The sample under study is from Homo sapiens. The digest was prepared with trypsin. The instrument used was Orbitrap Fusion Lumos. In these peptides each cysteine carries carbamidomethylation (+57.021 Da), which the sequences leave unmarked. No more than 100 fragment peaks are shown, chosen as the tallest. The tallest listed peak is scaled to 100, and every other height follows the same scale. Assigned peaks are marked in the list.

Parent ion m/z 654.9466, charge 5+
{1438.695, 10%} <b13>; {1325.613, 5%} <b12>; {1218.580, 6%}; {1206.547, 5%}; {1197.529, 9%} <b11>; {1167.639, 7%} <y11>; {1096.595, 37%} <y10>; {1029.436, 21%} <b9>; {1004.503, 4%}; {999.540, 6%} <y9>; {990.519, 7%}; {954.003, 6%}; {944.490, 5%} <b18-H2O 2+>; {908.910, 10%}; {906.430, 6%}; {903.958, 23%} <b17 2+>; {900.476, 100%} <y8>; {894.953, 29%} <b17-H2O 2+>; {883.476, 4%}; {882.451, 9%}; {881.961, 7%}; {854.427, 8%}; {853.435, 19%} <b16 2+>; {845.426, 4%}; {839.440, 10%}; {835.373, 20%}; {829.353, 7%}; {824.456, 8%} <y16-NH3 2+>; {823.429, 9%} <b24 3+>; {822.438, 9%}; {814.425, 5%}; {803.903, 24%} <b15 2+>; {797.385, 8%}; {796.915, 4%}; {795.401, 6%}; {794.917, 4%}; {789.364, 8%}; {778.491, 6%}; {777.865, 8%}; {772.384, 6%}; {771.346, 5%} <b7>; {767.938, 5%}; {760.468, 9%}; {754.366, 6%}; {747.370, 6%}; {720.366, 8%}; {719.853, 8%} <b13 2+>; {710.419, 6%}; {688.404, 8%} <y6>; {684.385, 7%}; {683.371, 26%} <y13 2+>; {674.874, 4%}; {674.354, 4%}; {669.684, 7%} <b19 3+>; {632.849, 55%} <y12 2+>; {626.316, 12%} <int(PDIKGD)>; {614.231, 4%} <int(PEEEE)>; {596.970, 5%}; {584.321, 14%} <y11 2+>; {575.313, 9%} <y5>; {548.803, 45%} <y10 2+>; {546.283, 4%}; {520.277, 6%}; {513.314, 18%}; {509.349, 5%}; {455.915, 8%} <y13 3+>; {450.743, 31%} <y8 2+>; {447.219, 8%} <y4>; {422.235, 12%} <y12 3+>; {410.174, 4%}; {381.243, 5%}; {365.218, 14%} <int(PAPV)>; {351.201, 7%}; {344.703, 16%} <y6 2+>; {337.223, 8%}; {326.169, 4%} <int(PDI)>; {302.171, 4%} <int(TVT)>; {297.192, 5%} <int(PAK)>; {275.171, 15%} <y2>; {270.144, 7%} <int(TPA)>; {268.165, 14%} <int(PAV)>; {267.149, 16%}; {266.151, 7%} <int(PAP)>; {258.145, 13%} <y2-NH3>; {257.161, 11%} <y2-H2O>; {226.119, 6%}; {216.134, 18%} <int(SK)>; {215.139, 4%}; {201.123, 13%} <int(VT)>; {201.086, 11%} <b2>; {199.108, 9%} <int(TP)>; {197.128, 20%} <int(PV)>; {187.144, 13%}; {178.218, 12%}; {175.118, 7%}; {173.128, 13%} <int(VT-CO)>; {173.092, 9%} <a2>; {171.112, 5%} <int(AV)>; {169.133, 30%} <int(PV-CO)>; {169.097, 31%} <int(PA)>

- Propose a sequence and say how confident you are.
    AESKPEEEEPAKLPAVTVTPAPVPDIKGDQK, probability 99%